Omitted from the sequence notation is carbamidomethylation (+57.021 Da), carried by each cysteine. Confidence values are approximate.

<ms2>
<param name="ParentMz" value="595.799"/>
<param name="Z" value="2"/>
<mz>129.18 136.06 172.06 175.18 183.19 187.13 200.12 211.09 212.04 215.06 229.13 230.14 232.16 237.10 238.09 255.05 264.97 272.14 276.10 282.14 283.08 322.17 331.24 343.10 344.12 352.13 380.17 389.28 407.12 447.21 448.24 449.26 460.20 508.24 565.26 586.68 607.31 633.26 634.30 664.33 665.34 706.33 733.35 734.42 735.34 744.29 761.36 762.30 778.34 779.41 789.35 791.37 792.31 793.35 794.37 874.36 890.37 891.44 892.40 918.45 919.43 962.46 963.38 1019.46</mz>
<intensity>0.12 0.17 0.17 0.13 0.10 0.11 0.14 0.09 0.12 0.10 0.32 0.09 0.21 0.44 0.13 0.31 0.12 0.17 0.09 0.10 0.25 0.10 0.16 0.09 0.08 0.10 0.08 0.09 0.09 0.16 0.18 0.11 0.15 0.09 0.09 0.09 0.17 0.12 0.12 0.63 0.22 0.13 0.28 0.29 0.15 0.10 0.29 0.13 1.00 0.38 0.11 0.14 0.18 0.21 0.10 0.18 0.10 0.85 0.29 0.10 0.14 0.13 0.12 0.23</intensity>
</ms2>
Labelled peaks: 175.18 y1 +R, 232.16 y2 +G, 331.24 y3 +V, 460.20 y4 +E, 607.31 y5 +F, 664.33 y6 +G, 778.34 y7 +N, 891.44 y8 +L, 962.46 y9 +A, 1019.46 y10 +G, 172.06 b2 +GN, 229.13 b3 +G, 215.06 y2-NH3, 761.36 y7-NH3, 211.09 b3-H2O, 212.04 b3-NH3, 282.14 b4-H2O, 283.08 b4-NH3, 272.14 a4, 586.68 p-H2O(2+), 665.34 y6 13C, 762.30 y7-NH3 13C, 779.41 y7 13C, 892.40 y8 13C
Sequence: GNGALNGFEVGR, secure
Modified residues: none; Calculated mass: 1189.5840 Da; Cleavages seen: 10 of 11; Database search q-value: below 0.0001; Protein match: Phenylalanine--tRNA ligase beta subunit (pheT, Q113M0); Species: Trichodesmium erythraeum

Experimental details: The sample was taken from Trichodesmium erythraeum IMS101. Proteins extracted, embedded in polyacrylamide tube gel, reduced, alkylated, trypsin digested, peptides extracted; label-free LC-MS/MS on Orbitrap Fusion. Experimental condition: strain: IMS101. Protein cleavage by trypsin. Spectra were acquired on Orbitrap Fusion. The fragment scans are low resolution (about ±0.5 m/z).